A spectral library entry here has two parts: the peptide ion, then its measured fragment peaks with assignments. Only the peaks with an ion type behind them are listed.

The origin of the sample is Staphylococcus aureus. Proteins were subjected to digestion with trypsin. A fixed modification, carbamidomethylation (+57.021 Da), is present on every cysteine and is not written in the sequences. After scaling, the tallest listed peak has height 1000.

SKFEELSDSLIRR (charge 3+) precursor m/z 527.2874
112.087(11) "R-NH3 immonium"
120.081(72) "F immonium"
175.119(73) "y1"
198.124(33) "b2-H2O"
199.108(28) "b2-NH3"
201.124(23) "LS internal"
216.135(136) "b2"
249.123(39) "FE-CO internal"
277.118(49) "FE internal"
322.714(170) "y5^2"
345.192(29) "b3-H2O"
363.203(46) "b3"
406.160(25) "FEE internal"
423.743(29) "y7^2"
427.279(15) "y3-NH3"
480.287(78) "y8^2"
498.277(41) "y12^3"
521.279(18) "p-H2O^3"
535.801(14) "y9-H2O^2"
544.808(132) "y9^2"
600.324(43) "y10-H2O^2"
609.330(285) "y10^2"
627.399(15) "y5-NH3"
644.422(57) "y5"
673.858(23) "y11-H2O^2"
674.356(24) "y11-NH3^2"
682.864(1000) "y11^2"
742.427(16) "y6-NH3"
829.456(33) "y7-NH3"
942.539(17) "y8-NH3"
1071.577(20) "y9-NH3"
Match confidence: 99%

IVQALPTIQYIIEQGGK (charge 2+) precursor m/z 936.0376
129.102(24) "y1-H2O"
136.076(22) "Y immonium"
172.108(22) "QA-CO internal"
185.129(34) "AL internal"
185.165(67) "a2"
200.104(124) "QA internal"
213.161(63) "b2"
228.135(67) "VQ internal"
261.156(28) "y3"
299.172(117) "VQA internal"
313.188(167) "QAL internal"
341.219(288) "b3"
384.262(59) "a4"
389.216(34) "y4"
395.231(16) "b4-NH3"
405.213(25) "IQY internal"
412.256(457) "b4"
440.251(55) "PTIQ internal"
497.345(47) "a5"
525.342(93) "b5"
603.316(59) "PTIQY internal"
631.342(102) "y6"
673.872(59) "y12^2"
716.399(100) "PTIQYI internal"
730.419(18) "y13^2"
744.427(55) "y7"
820.959(23) "y15-H2O^2"
907.495(77) "y8"
1018.531(19) "y9-NH3"
1035.545(78) "y9"
1148.632(45) "y10"
1249.674(34) "y11"
1328.724(41) "y12-H2O"
1346.736(1000) "y12"
1459.813(76) "y13"
1530.864(59) "y14"
Match confidence: 99%